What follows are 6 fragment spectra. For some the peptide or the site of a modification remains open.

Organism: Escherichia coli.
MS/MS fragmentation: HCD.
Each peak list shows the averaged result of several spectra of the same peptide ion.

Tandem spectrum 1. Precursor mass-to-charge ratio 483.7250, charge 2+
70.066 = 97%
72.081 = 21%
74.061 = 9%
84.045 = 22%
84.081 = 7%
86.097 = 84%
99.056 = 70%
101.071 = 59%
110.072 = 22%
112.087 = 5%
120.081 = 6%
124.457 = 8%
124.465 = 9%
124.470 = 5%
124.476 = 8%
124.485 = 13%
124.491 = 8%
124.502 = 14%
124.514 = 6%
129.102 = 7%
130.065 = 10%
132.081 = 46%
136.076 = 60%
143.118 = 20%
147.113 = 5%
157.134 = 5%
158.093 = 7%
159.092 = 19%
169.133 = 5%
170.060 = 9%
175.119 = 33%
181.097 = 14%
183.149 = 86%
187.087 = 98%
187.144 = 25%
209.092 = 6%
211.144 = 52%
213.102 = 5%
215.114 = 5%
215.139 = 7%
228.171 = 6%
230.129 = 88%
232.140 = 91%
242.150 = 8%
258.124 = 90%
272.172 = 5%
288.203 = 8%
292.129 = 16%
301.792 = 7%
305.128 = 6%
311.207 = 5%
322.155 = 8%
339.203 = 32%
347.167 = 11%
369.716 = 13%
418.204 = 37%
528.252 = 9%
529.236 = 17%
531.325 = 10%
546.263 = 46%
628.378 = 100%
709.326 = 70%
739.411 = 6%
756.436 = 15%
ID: AWYQADGR
Est. probability: 0.99
Other possibilities: n/a
Modified residues: none
Share of listed intensity explained: 39%
Fragment ions:
84.045,imm Q-NH3
101.071,imm Q
112.087,imm R-NH3
136.076,imm Y
158.093,y1-NH3
159.092,imm W
175.119,y1
215.114,y2-NH3
230.129,a2
232.140,y2
258.124,b2
347.167,y3
418.204,y4
528.252,y5-H2O
529.236,y5-NH3
546.263,y5
709.326,y6

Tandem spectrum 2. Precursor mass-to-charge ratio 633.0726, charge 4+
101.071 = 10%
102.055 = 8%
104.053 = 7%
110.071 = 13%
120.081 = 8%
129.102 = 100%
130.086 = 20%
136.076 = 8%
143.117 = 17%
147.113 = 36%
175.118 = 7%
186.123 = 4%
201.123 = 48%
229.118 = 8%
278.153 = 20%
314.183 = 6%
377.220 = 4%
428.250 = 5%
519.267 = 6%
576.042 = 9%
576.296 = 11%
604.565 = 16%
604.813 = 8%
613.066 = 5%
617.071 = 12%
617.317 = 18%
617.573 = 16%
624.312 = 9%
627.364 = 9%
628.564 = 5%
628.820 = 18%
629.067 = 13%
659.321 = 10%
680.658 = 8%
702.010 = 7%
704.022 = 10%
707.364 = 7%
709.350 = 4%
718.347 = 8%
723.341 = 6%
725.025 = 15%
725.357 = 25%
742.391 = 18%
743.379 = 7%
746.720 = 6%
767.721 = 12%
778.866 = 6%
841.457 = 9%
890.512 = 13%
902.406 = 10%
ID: DLKAGKITEQEAQEM[+15.9949]VDHLVMK
Est. probability: 0.99
Other possibilities: n/a
Modified residues: oxidation on M15
Share of listed intensity explained: 78%
Fragment ions:
101.071,imm Q
102.055,imm E
104.053,imm M
110.071,imm H
129.102,y1-H2O
130.086,y1-NH3
147.113,y1
186.123,internal GK
201.123,a2
229.118,b2
278.153,y2
314.183,y5++
377.220,y3
428.250,b4
576.042,y20++++
576.296,y20++++ isotope
617.071,prec-CH4SO++++
617.317,prec-CH4SO++++ isotope
617.573,prec-CH4SO++++ 2nd isotope
627.364,y5
628.564,prec-H2O++++
628.820,prec-NH3++++
629.067,prec-NH3++++ isotope
680.658,b18+++
718.347,b19+++
723.341,y12++
725.025,y19+++
725.357,y6-NH3
742.391,y6
767.721,y20+++
778.866,y13-NH3++
841.457,y7
902.406,y15++

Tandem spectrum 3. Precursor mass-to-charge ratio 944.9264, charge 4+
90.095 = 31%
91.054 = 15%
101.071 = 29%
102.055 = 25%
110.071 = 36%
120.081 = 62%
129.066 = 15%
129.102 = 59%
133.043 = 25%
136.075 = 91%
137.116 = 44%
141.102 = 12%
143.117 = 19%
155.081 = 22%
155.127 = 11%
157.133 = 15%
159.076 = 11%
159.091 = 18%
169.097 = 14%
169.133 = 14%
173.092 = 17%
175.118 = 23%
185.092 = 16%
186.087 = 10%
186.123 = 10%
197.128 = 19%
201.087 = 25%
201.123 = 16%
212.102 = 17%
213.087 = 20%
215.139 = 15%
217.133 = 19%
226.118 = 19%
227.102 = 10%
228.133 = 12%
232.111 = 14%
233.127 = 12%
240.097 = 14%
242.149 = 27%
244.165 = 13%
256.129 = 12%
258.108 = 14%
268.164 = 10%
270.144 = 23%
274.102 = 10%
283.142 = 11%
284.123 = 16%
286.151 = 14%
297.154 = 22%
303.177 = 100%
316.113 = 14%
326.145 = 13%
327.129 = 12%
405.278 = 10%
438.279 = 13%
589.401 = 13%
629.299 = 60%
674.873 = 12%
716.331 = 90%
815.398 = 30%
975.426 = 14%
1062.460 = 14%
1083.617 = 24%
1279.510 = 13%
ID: ATEQC[+57.0215]VAETGDVYDALADKYLAIGC[+57.0215]SC[+57.0215]VSPNDQR
Est. probability: 0.90
Other possibilities: n/a
Modified residues: carbamidomethylation on C5, carbamidomethylation on C25 and carbamidomethylation on C27
Share of listed intensity explained: 43%
Fragment ions:
101.071,imm Q
102.055,imm E
133.043,imm C(cam)
136.075,imm Y
155.081,b2-H2O
173.092,b2
175.118,y1
242.149,internal AIG
274.102,internal TGD
284.123,b3-H2O
286.151,y2-NH3
303.177,y2
327.129,internal PND
629.299,y5
716.331,y6
815.398,y7
975.426,y8
1062.460,y9
1279.510,y11

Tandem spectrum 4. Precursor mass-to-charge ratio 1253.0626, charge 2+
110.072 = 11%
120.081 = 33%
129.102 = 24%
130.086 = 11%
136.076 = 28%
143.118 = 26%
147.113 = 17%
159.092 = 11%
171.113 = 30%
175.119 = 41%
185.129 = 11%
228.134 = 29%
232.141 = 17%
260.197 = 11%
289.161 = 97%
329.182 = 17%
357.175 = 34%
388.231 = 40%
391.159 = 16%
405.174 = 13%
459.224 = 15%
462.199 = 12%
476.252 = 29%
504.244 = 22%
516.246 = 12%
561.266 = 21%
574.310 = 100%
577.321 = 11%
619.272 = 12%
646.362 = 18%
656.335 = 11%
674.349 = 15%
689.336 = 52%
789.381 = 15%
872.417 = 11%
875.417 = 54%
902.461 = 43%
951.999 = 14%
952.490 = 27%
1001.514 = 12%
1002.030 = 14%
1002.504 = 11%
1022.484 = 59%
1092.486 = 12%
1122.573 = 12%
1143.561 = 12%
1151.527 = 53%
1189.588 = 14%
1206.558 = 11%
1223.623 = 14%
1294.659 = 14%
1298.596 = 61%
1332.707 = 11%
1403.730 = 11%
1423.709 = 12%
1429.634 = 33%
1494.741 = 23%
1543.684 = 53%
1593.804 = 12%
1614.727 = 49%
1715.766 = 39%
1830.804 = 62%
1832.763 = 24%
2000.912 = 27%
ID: AVGEFGIDTAN[+0.9840]MFEFWDWVGGR
Est. probability: 0.99
Other possibilities: n/a
Modified residues: deamidation on N11
Share of listed intensity explained: 57%
Fragment ions:
120.081,imm F
143.118,a2
159.092,imm W
171.113,b2
175.119,y1
228.134,b3
232.141,y2
289.161,y3
329.182,a4
357.175,b4
388.231,y4
391.159,internal GEFG
476.252,a5
504.244,b5
561.266,b6
574.310,y5
646.362,a7
656.335,b7-H2O
674.349,b7
689.336,y6
789.381,b8
872.417,b9-H2O
875.417,y7
1022.484,y8
1151.527,y9
1298.596,y10
1429.634,y11

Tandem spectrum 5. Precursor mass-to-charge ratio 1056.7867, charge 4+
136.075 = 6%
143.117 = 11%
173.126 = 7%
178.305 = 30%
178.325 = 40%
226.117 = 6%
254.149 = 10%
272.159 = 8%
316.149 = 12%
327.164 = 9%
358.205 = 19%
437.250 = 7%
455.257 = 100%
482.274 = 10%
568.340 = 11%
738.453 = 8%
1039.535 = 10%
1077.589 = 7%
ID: AVTVDIYNQLTEETTLHWHGLEVPGEVDGGPQGIIPPGGK
Est. probability: 0.60
Other possibilities: n/a
Fragment ions:
136.075,imm Y
143.117,a2
226.117,internal PQ
254.149,b3-H2O
272.159,b3
316.149,internal TVD
358.205,y4
455.257,y5
482.274,y10++
568.340,y6
738.453,y8
1077.589,y12

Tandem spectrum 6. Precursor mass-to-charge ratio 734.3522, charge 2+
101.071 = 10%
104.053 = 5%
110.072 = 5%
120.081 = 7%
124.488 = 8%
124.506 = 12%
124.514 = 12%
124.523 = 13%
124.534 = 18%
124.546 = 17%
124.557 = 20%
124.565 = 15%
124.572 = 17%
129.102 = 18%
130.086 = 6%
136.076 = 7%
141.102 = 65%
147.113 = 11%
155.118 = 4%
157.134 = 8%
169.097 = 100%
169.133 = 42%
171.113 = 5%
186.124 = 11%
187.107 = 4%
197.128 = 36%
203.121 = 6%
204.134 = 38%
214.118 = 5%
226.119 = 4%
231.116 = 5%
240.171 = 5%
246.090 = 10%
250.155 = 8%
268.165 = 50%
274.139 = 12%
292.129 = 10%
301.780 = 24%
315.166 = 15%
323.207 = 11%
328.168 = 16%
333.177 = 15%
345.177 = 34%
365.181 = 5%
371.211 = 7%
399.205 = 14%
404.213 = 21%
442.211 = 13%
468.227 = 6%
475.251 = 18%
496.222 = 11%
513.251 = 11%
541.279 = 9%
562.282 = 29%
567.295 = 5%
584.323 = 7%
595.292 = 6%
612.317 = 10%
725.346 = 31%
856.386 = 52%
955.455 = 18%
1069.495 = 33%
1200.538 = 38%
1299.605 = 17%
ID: APVMNVMYSAAEGK
Est. probability: 0.99
Other possibilities: n/a
Modified residues: none
Share of listed intensity explained: 75%
Fragment ions:
104.053,imm M
129.102,y1-H2O
130.086,y1-NH3
136.076,imm Y
141.102,a2
147.113,y1
169.097,b2
169.133,internal PV-CO
186.124,y2-H2O
187.107,y2-NH3
197.128,internal PV
203.121,internal VM-CO
204.134,y2
214.118,internal NV
231.116,internal VM
240.171,a3
246.090,internal MN
250.155,b3-H2O
268.165,b3
315.166,y3-H2O
328.168,internal PVM
333.177,y3
371.211,a4
399.205,b4
404.213,y4
442.211,internal PVMN
475.251,y5
496.222,b5-NH3
513.251,b5
541.279,internal PVMNV
562.282,y6
584.323,a6
595.292,b6-NH3
612.317,b6
725.346,y7
856.386,y8
955.455,y9
1069.495,y10
1200.538,y11
1299.605,y12